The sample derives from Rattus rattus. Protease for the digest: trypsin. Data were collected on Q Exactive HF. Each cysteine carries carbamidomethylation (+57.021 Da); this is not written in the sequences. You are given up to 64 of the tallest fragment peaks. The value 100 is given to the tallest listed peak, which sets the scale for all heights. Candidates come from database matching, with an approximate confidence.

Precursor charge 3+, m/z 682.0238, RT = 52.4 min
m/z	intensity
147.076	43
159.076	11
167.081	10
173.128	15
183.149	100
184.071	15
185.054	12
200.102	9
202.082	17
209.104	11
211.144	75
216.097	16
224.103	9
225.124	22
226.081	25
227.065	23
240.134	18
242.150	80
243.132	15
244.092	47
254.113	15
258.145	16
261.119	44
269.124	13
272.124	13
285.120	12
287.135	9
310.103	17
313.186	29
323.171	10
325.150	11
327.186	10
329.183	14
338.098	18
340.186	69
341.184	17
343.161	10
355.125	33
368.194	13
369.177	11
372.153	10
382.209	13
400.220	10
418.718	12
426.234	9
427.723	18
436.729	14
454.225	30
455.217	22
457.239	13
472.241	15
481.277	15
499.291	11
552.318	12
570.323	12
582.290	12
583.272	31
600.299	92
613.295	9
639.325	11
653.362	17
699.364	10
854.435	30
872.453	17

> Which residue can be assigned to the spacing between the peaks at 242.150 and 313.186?
The distance between the peaks is 71.036, which fits the residue mass of alanine (A), 71.037.

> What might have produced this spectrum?
IQASVATNSIASTTVPLENQ (very strong)

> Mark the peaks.
147.076 [y1+], 225.124 [b2-NH3+], 240.134 [internal ASV-H2O], 242.150 [b2+], 244.092 [y2-NH3+], 258.145 [internal ASV], 261.119 [y2+], 269.124 [internal QAS-H2O], 287.135 [internal QAS], 313.186 [b3+], 329.183 [internal ASVA], 340.186 [internal PLE], 372.153 [y3-H2O+], 382.209 [b4-H2O+], 400.220 [b4+], 481.277 [b5-H2O+], 499.291 [b5+], 552.318 [b6-H2O+], 570.323 [b6+], 582.290 [y5-H2O+], 583.272 [y5-NH3+], 600.299 [y5+], 653.362 [b7-H2O+], 699.364 [y6+], 854.435 [b9-H2O+], 872.453 [b9+]

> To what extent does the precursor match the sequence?
Error in ppm: +0.6 (calculated m/z 682.0234).

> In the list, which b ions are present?
b2, b3, b4, b5, b6 and b9.

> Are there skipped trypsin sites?
Missed sites: 0.